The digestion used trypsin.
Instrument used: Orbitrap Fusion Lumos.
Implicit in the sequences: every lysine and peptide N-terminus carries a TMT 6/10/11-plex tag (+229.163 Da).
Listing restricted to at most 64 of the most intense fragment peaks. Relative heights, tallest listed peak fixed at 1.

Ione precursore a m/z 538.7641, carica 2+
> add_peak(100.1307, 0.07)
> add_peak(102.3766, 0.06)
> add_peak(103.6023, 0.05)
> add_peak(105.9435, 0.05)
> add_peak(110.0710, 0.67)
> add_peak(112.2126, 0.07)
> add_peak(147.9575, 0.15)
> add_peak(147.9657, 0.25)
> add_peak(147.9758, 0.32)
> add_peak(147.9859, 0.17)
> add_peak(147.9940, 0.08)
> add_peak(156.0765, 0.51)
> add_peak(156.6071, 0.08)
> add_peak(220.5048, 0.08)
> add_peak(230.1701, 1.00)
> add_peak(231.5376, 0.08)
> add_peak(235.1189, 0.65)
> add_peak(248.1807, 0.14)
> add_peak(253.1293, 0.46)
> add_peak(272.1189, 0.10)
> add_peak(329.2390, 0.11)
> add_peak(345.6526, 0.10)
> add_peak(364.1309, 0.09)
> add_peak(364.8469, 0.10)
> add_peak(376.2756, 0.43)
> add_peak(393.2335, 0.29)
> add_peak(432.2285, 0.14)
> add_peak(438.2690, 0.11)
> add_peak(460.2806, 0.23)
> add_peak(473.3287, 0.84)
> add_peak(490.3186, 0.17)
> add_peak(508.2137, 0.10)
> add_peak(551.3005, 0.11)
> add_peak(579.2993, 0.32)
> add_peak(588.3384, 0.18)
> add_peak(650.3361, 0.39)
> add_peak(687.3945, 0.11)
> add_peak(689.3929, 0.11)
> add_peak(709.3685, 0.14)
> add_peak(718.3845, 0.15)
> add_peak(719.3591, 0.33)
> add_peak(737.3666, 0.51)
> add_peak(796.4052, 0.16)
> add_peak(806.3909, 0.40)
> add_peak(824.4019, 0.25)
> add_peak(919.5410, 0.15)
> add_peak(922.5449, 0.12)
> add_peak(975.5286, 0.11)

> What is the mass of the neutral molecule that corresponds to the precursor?
1075.514 Da, found by subtracting 1.00728 from the m/z and multiplying the difference by 2.

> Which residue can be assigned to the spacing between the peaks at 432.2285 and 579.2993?
Gap of 147.0708 observed, consistent with residue mass 147.0684 for phenylalanine (F).

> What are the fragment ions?
y(1) +H (156.0765); y(2) +P (253.1293); b(2) +DS (432.2285); b(3) +F (579.2993); b(4) +A (650.3361); b(5) +S (737.3666); b(6) +S (824.4019); y(2)-H2O (235.1189); b(5)-H2O (719.3591); b(6)-H2O (806.3909); a(3) (551.3005); a(5) (709.3685); a(6) (796.4052); H immonium (110.0710); intact tag (230.1701)

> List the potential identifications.
DSFASSPH
Match confidence: 99%